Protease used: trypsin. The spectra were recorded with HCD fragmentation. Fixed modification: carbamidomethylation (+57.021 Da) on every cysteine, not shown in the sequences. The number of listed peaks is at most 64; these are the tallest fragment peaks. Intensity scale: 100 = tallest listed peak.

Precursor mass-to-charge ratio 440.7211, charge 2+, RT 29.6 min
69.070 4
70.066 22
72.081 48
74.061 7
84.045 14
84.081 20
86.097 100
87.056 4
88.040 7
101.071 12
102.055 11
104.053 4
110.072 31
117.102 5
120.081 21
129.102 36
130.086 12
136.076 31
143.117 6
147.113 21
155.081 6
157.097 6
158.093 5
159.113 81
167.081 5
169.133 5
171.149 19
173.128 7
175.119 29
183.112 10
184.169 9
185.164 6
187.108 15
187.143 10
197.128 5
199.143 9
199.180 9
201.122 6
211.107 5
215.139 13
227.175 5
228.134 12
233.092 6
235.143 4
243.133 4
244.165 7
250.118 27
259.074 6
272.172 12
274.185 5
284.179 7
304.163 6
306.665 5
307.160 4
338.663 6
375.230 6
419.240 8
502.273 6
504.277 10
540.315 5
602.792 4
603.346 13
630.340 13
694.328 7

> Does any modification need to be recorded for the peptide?
Yes, this peptide carries oxidation on M4.

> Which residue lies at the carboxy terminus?
Arginine, i.e. R.

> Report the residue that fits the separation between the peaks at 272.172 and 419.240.
Measured gap 147.068 versus residue mass 147.068: a match to phenylalanine (F).

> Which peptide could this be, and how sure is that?
SVQM[+15.9949]FPR 99%

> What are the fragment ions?
70.066 imm(P), 72.081 imm(V), 84.045 imm(Q-NH3), 101.071 imm(Q), 104.053 imm(M), 120.081 imm(F), 158.093 y1-NH3, 159.113 a2, 175.119 y1, 187.108 b2, 272.172 y2, 419.240 y3, 502.273 y4-CH4SO, 630.340 y5-CH4SO, 694.328 y5

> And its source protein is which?
Beta-hexosaminidase subunit beta (Hexb, P20060), residues 41 to 47.

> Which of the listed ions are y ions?
y1, y2, y3 and y5.

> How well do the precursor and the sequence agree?
Theoretical m/z = 440.7209, thus error = +0.4 ppm.

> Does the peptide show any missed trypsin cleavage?
Missed cleavages: none.